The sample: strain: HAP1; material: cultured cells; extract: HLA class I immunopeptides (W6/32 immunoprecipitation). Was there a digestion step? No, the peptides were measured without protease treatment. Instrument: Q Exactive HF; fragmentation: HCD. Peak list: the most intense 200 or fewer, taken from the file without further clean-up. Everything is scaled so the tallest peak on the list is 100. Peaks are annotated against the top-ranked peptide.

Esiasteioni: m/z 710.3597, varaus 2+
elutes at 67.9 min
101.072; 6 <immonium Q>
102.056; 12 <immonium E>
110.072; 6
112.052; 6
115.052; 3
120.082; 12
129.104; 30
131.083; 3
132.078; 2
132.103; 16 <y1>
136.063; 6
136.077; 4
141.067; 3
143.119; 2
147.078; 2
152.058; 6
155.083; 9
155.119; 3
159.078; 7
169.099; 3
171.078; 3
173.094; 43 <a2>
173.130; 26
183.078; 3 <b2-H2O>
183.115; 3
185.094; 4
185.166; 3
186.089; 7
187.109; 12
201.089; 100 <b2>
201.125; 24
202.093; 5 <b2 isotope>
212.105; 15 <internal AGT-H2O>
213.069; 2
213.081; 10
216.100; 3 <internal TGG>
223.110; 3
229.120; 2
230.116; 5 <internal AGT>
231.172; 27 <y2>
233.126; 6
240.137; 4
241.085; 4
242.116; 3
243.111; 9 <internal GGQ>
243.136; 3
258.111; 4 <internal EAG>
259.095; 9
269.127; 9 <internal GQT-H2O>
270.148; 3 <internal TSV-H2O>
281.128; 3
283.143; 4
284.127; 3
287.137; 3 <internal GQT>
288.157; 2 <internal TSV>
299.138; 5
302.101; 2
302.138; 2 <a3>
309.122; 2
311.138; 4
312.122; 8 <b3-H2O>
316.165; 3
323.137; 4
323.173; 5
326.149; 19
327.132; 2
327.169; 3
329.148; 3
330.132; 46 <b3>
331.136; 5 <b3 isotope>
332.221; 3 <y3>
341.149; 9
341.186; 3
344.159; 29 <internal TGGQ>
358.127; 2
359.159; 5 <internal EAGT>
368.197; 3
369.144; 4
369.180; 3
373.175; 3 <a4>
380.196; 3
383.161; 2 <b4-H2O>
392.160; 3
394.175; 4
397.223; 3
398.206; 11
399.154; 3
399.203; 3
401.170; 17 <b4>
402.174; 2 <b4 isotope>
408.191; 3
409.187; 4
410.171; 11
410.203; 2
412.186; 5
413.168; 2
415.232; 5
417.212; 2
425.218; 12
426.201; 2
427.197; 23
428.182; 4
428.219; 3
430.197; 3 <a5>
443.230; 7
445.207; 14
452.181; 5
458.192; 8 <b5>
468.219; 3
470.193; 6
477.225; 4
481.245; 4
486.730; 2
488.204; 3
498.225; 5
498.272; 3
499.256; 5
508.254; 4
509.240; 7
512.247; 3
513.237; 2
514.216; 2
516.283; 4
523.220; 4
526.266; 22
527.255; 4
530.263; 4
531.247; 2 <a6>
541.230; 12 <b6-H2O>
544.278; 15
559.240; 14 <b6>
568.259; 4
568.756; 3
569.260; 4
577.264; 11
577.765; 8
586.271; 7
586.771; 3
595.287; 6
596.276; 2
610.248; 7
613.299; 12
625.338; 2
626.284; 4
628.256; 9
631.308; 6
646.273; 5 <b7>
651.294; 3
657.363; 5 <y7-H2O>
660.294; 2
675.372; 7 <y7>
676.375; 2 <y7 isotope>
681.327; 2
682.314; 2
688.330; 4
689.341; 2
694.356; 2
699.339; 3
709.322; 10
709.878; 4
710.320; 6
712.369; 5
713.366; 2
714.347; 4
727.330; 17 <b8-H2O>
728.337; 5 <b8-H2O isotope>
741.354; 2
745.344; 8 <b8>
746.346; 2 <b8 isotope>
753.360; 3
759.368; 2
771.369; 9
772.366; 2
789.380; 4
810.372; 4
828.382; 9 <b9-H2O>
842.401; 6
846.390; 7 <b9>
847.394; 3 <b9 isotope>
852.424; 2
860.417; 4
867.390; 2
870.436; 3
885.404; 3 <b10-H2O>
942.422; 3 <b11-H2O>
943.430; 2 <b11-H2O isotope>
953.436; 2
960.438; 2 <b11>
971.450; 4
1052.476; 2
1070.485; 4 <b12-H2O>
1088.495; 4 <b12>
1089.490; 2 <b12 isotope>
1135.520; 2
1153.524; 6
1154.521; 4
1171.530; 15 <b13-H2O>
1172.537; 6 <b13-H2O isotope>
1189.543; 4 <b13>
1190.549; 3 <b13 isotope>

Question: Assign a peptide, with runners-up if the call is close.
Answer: AEEAGTSVTGGQTVL
Estimated probability: 99%

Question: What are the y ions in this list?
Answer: y1, y2, y3 and y7.

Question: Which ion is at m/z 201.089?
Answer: Assignment for m/z 201.089: b2, i.e. the first 2 residues (AE), charge 1+.

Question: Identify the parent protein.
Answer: Selenide, water dikinase 1 (SEPHS1, P49903), residues 152 to 166.

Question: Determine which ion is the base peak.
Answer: The signal at m/z 201.089 corresponds to b2, namely the first 2 residues (AE), charge 1+.